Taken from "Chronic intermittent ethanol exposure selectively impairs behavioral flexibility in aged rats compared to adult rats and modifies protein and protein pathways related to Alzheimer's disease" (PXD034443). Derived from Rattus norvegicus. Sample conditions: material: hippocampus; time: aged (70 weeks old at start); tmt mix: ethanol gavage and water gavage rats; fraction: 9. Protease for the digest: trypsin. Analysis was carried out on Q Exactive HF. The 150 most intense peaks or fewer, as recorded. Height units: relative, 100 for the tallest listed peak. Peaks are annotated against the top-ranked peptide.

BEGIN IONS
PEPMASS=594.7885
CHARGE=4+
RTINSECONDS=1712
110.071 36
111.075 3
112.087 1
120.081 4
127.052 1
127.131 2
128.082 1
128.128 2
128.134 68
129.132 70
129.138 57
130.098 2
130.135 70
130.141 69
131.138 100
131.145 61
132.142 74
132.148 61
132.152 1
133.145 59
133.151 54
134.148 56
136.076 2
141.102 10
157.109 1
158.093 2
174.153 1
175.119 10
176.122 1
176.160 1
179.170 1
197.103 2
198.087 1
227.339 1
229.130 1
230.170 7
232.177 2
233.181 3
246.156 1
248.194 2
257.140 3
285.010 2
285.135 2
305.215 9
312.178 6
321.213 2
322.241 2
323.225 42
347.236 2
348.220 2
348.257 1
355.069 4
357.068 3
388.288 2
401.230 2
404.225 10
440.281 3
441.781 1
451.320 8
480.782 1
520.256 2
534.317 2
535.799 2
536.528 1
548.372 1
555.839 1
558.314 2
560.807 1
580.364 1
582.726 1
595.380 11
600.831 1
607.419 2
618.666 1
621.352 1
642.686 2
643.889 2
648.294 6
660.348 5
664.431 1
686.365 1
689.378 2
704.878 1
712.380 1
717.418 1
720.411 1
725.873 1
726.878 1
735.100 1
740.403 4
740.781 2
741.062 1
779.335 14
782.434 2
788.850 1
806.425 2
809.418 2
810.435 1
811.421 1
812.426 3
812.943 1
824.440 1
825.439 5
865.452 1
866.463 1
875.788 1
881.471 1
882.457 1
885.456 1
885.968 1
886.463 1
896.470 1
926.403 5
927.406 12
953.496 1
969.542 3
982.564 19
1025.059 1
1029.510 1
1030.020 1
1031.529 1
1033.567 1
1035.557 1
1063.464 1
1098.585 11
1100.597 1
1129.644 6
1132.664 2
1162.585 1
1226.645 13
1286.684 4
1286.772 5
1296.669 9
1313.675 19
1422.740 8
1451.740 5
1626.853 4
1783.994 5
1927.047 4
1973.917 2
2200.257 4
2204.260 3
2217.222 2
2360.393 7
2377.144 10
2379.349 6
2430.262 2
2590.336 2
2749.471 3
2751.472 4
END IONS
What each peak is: 175.12 (y1) | 246.16 (y2) | 404.23 (y4) | 648.29 (y6) | 779.34 (y7) | 926.40 (y8) | 1063.46 (y9) | 401.23 (b5^2) | 969.54 (b7) | 1098.59 (b8) | 1226.65 (b9) | 1313.68 (b10) | 725.87 (b11^2) | 157.11 (y1-18) | 158.09 (y1-17) | 229.13 (y2-17) | 110.07 (immonium H) | 112.09 (immonium R-17) | 120.08 (immonium F) | 305.22 (whole tag) | 127.13 (reporter ion) | 128.13 (reporter ion) | 128.13 (reporter ion) | 129.13 (reporter ion) | 129.14 (reporter ion) | 130.14 (reporter ion) | 130.14 (reporter ion) | 131.14 (reporter ion) | 131.15 (reporter ion) | 132.14 (reporter ion) | 132.15 (reporter ion) | 132.15 (reporter ion) | 133.15 (reporter ion) | 133.15 (reporter ion) | 134.15 (reporter ion) | 111.08 (immonium H isotope) | 176.12 (y1 isotope)
Best candidate: [TMTpro]-RGPGEPAEQSHFMEDGTAR
Estimated confidence: high
PTMs: a TMTpro tag on the N-terminus
Elemental formula: C93[13C]7H155N29[15N]2O34S
Calculated mass: 2375.1249 Da
Precursor mass error: -0.0 ppm
Bond coverage: 11 of 18
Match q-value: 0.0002
Source protein: Caskin-1 (Caskin1, Q8VHK2)
Protein's organism: Rattus norvegicus
Precursor neutral mass: 2375.125 Da